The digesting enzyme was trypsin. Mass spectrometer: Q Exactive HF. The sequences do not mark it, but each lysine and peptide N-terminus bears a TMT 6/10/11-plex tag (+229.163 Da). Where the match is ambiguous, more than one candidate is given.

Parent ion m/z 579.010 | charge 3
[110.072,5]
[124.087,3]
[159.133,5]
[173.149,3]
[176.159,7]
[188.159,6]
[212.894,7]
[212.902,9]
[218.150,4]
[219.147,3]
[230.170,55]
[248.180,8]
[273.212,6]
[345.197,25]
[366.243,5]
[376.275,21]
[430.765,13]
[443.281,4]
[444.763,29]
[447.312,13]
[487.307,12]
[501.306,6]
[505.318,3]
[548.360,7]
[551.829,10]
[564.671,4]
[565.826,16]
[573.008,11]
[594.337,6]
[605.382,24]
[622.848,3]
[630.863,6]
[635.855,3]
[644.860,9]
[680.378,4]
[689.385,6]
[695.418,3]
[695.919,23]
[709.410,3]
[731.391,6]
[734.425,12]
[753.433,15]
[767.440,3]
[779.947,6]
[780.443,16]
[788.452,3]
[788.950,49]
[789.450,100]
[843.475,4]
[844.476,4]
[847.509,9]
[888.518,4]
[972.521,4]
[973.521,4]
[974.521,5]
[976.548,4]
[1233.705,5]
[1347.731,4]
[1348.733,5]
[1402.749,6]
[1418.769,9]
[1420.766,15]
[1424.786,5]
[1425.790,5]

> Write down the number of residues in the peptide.
Peptide length = 10 residues.

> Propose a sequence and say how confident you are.
1) DGKELEGTAK, probability 99%

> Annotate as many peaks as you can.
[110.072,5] ?
[124.087,3] ?
[159.133,5] ?
[173.149,3] ?
[176.159,7] ?
[188.159,6] ?
[212.894,7] ?
[212.902,9] ?
[218.150,4] ?
[219.147,3] ?
[230.170,55] whole tag
[248.180,8] ?
[273.212,6] ?
[345.197,25] b(1)
[366.243,5] ?
[376.275,21] y(1)
[430.765,13] ?
[443.281,4] ?
[444.763,29] b(4)^2+
[447.312,13] y(2)
[487.307,12] ?
[501.306,6] b(5)^2+
[505.318,3] ?
[548.360,7] y(3)
[551.829,10] ?
[564.671,4] ?
[565.826,16] b(6)^2+
[573.008,11] precursor-H2O^3+
[594.337,6] b(7)^2+
[605.382,24] y(4)
[622.848,3] ?
[630.863,6] ?
[635.855,3] b(8)-H2O^2+
[644.860,9] b(8)^2+
[680.378,4] b(9)^2+
[689.385,6] ?
[695.418,3] ?
[695.919,23] y(9)^2+
[709.410,3] ?
[731.391,6] ?
[734.425,12] y(5)
[753.433,15] ?
[767.440,3] ?
[779.947,6] ?
[780.443,16] ?
[788.452,3] ?
[788.950,49] ?
[789.450,100] ?
[843.475,4] ?
[844.476,4] ?
[847.509,9] y(6)
[888.518,4] b(4)
[972.521,4] ?
[973.521,4] ?
[974.521,5] ?
[976.548,4] y(7)
[1233.705,5] ?
[1347.731,4] ?
[1348.733,5] ?
[1402.749,6] ?
[1418.769,9] ?
[1420.766,15] ?
[1424.786,5] ?
[1425.790,5] ?

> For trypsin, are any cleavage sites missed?
1 altogether: after K3.

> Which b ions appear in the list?
b1, b4, b5, b6, b7, b8 and b9.

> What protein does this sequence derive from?
Titin (TTN, A0A5F5PKC5), residues 22388 to 22397.